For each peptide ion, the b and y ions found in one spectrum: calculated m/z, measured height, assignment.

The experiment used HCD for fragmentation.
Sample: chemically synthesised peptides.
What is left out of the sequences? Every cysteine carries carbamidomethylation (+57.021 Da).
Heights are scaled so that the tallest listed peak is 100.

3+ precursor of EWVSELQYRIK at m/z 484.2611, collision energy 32
147.113  12 = y1 / 260.197  5 = y2 / 290.184  1 = y4²⁺
316.129  3 = b2 / 354.214  3 = y5²⁺ / 410.756  26 = y6²⁺
416.298  8 = y3 / 475.277  13 = y7²⁺ / 518.793  100 = y8²⁺
568.327  49 = y9²⁺ / 579.361  34 = y4 / 661.367  2 = y10²⁺
707.420  38 = y5 / 820.504  28 = y6 / 949.547  8 = y7
1036.579  12 = y8

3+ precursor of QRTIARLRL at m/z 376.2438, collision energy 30
132.102  13 = y1 / 193.611  3 = b3²⁺ / 279.198  4 = y4²⁺
285.167  10 = b2 / 288.203  24 = y2 / 314.716  47 = y5²⁺
363.722  30 = b6²⁺ / 371.258  51 = y6²⁺ / 386.215  45 = b3
401.287  37 = y3 / 420.264  8 = b7²⁺ / 421.782  100 = y7²⁺
498.315  24 = b8²⁺ / 499.299  36 = b4 / 570.336  11 = b5

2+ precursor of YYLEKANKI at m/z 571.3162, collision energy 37
132.102  10 = y1 / 260.197  25 = y2 / 327.134  100 = b2
351.711  4 = y6²⁺ / 374.240  29 = y3 / 408.253  9 = y7²⁺
440.218  8 = b3 / 445.277  32 = y4 / 489.785  12 = y8²⁺
569.261  5 = b4 / 573.372  55 = y5 / 702.414  65 = y6
768.393  13 = b6 / 815.499  81 = y7 / 882.436  4 = b7
978.562  23 = y8

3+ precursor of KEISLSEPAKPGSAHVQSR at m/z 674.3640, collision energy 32
175.119  3 = y1 / 258.145  7 = b2 / 262.151  2 = y2
313.672  2 = y5²⁺ / 371.229  10 = b3 / 390.210  5 = y3
392.707  3 = y7²⁺ / 421.217  2 = y8²⁺ / 458.261  3 = b4
469.744  58 = y9²⁺ / 489.278  5 = y4 / 533.791  10 = y10²⁺
569.310  2 = y11²⁺ / 571.345  8 = b5 / 590.832  2 = b11²⁺
617.836  30 = y12²⁺ / 626.337  9 = y5 / 658.377  4 = b6
682.357  4 = y13²⁺ / 697.374  5 = y6 / 725.873  17 = y14²⁺
782.416  10 = y15²⁺ / 784.406  4 = y7 / 787.420  18 = b7
825.932  28 = y16²⁺ / 841.427  9 = y8 / 882.474  29 = y17²⁺
938.480  100 = y9 / 946.995  19 = y18²⁺ / 955.509  16 = b9
1066.575  3 = y10 / 1083.604  8 = b10 / 1234.665  10 = y12

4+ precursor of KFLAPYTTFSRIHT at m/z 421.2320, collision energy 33
120.066  40 = y1 / 257.124  15 = y2 / 276.171  9 = b2
307.174  9 = y5²⁺ / 380.709  21 = y6²⁺ / 389.255  40 = b3
408.212  17 = y10³⁺ / 431.233  26 = y7²⁺ / 460.292  100 = b4
481.756  33 = y8²⁺ / 526.310  7 = y4 / 557.345  23 = b5
563.288  15 = y9²⁺ / 613.342  31 = y5 / 760.410  37 = y6
861.458  24 = y7 / 962.505  14 = y8

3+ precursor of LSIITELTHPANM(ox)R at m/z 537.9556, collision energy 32
175.119  11 = y1 / 201.123  45 = b2 / 302.647  3 = y5²⁺
314.207  11 = b3 / 322.154  2 = y2 / 371.177  13 = y6²⁺
421.701  9 = y7²⁺ / 436.197  3 = y3 / 478.243  13 = y8²⁺
507.234  3 = y4 / 542.764  19 = y9²⁺ / 593.288  100 = y10²⁺
604.287  75 = y5 / 649.830  73 = y11²⁺ / 657.382  2 = b6
706.372  28 = y12²⁺ / 741.346  24 = y6 / 749.888  31 = y13²⁺
842.394  14 = y7 / 955.478  5 = y8 / 1084.520  4 = y9
1185.568  3 = y10

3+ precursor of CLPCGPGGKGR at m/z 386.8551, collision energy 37
175.119  53 = y1 / 232.140  13 = y2 / 274.122  4 = b2
286.169  27 = y6²⁺ / 314.680  17 = y7²⁺ / 360.235  5 = y3
394.695  17 = y8²⁺ / 417.257  15 = y4 / 443.222  9 = y9²⁺
474.278  37 = y5 / 571.331  51 = y6 / 628.353  100 = y7
788.383  80 = y8

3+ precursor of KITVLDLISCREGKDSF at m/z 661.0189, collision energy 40
166.086  46 = y1 / 242.186  21 = b2 / 253.118  17 = y2
343.234  4 = b3 / 442.302  7 = b4 / 496.240  3 = y4
543.238  7 = y9²⁺ / 553.262  7 = y5 / 555.386  6 = b5
599.780  5 = y10²⁺ / 656.322  9 = y11²⁺ / 670.413  17 = b6
682.304  4 = y6 / 713.835  6 = y12²⁺ / 770.377  7 = y13²⁺
838.405  9 = y7 / 998.436  19 = y8 / 1085.468  100 = y9
1198.552  43 = y10 / 1311.636  22 = y11 / 1426.663  20 = y12
1539.747  7 = y13

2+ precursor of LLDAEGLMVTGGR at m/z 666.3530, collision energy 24
175.119  4 = y1 / 227.175  42 = b2 / 232.140  3 = y2
289.162  16 = y3 / 342.202  34 = b3 / 390.210  38 = y4
413.239  17 = b4 / 460.237  2 = y9²⁺ / 489.278  31 = y5
495.755  2 = y10²⁺ / 542.282  19 = b5 / 553.269  4 = y11²⁺
599.304  14 = b6 / 609.811  8 = y12²⁺ / 620.318  59 = y6
712.388  15 = b7 / 733.403  18 = y7 / 790.424  99 = y8
843.428  9 = b8 / 919.467  45 = y9 / 942.496  6 = b9
990.504  30 = y10 / 1043.544  3 = b10 / 1105.531  100 = y11
1218.615  5 = y12

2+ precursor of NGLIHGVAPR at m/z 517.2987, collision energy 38
172.072  42 = b2 / 175.119  7 = y1 / 272.172  10 = y2
285.156  62 = b3 / 318.682  66 = y6²⁺ / 343.209  11 = y3
375.224  8 = y7²⁺ / 398.240  2 = b4 / 431.767  2 = y8²⁺
442.277  9 = y4 / 460.277  3 = y9²⁺ / 499.299  92 = y5
535.299  3 = b5 / 592.320  3 = b6 / 636.358  100 = y6
691.389  2 = b7 / 749.442  43 = y7 / 762.426  1 = b8
862.526  4 = y8 / 919.547  2 = y9

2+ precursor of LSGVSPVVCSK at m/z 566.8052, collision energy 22
147.113  8 = y1 / 201.123  43 = b2 / 234.145  4 = y2
258.145  14 = b3 / 345.186  4 = y6²⁺ / 357.213  41 = b4
388.702  11 = y7²⁺ / 394.175  11 = y3 / 444.245  16 = b5
466.747  10 = y9²⁺ / 493.244  8 = y4 / 510.263  21 = y10²⁺
592.312  3 = y5 / 689.365  62 = y6 / 776.397  100 = y7
875.466  7 = y8 / 932.487  41 = y9 / 1019.519  18 = y10

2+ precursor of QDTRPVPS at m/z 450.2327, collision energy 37
203.103  100 = y2 / 244.093  2 = b2 / 251.124  1 = b4²⁺
299.651  1 = b5²⁺ / 302.171  1 = y3 / 345.140  1 = b3
349.185  1 = b6²⁺ / 397.711  3 = b7²⁺ / 399.224  1 = y4
501.242  6 = b4 / 555.325  2 = y5 / 598.294  3 = b5
656.373  19 = y6 / 697.363  9 = b6 / 771.400  8 = y7